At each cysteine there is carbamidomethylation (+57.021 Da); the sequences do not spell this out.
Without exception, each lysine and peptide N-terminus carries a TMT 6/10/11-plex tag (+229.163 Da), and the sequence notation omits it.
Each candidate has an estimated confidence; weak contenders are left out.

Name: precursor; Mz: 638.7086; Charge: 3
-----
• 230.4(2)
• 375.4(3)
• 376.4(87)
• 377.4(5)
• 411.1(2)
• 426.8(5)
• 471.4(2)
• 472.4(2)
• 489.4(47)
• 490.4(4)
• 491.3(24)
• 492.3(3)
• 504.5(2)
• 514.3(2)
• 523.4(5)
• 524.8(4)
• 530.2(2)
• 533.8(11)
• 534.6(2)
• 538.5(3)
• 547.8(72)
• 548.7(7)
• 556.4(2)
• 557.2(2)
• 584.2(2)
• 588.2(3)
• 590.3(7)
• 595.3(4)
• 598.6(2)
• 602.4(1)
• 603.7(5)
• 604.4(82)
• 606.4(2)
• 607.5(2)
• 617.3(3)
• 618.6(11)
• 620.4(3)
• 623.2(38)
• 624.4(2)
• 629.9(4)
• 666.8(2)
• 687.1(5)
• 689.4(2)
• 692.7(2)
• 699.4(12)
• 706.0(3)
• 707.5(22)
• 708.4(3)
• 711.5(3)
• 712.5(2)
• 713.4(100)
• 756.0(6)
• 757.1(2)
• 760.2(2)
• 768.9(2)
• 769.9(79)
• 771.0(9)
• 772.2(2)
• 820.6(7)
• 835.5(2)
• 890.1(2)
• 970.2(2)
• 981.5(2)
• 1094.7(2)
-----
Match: HQELDEILAFLK, 99%
PTMs: only the fixed ones
Molecular formula: C83[13C]8H146N18[15N]2O24
Share of listed intensity explained: 75%
Cleavages seen: 6 of 11
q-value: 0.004
Protein: PUB domain-containing protein (PAPYR_6778, A0ABQ8UED5)
Species: Paratrimastix pyriformis
Precursor neutral mass: 1913.104 Da
Residues the ladder does not order: H1-D5, A9-F10
Peak identities: 376.4 = y(1); 377.4 = y(1) 13C; 426.8 = b(5)^2; 471.4 = y(2)-18; 472.4 = y(2)-17; 489.4 = y(2); 490.4 = y(2) 13C; 491.3 = b(6)^2; 547.8 = b(7)^2; 604.4 = b(8)^2; 618.6 = y(3)-18; 707.5 = y(4); 708.4 = y(4) 13C; 713.4 = b(10)^2; 769.9 = b(11)^2; 820.6 = y(5); 835.5 = b(5)-17; 981.5 = b(6); 1094.7 = b(7)

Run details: The sample comes from Paratrimastix pyriformis. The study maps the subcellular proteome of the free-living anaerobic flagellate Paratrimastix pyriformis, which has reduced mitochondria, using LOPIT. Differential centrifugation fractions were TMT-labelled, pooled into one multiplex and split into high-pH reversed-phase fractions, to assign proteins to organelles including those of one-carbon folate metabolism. The sample: material: cells; tmt channels: differential centrifugation subcellular fractions (LOPIT). Peptides were produced with trypsin as the protease. The peptide ions were fragmented by CID; the mass spectrometer was Orbitrap Fusion. Fragment masses are of low resolution, good to about 0.5 m/z.